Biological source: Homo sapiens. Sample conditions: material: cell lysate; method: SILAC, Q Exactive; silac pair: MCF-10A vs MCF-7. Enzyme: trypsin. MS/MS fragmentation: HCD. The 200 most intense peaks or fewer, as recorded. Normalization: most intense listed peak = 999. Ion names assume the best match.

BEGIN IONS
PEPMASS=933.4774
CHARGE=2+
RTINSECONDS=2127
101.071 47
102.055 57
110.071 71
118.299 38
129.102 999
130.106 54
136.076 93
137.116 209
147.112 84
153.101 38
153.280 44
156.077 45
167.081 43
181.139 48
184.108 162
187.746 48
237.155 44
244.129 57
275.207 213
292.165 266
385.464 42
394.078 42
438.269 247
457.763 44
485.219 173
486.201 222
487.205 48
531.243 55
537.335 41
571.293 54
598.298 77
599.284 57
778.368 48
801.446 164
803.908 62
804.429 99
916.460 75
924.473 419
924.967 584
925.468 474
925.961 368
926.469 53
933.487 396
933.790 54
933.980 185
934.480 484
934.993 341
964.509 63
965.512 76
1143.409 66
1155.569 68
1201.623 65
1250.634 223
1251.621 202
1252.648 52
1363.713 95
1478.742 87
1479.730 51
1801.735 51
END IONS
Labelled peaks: 147.112 y1+ +K | 275.207 y2+ +K | 438.269 y3+ +Y | 537.335 y4+ +V | 801.446 y6+ +YT | 964.509 y7+ +Y | 1250.634 y10+ +SQA | 1363.713 y11+ +I | 1478.742 y12+ +D | 129.102 y1-H2O+ | 485.219 b4-H2O+ | 486.201 b4-NH3+ | 598.298 b5-H2O+ | 599.284 b5-NH3+ | 101.071 a1+ | 924.473 prec-H2O++ | 924.967 prec-NH3++ | 244.129 internal-KD | 292.165 internal-YK | 136.076 immonium Y | 130.106 y1-H2O+ isotope | 487.205 b4-NH3+ isotope | 925.468 prec-NH3++ isotope | 965.512 y7+ isotope
Ranking:
1. QMKDISQAYYTVYKK, 99%
Theoretical neutral mass: 1864.9393 Da | From protein: Annexin A3 (ANXA3, P12429) | Species: Homo sapiens | Precursor neutral mass: 1864.940 Da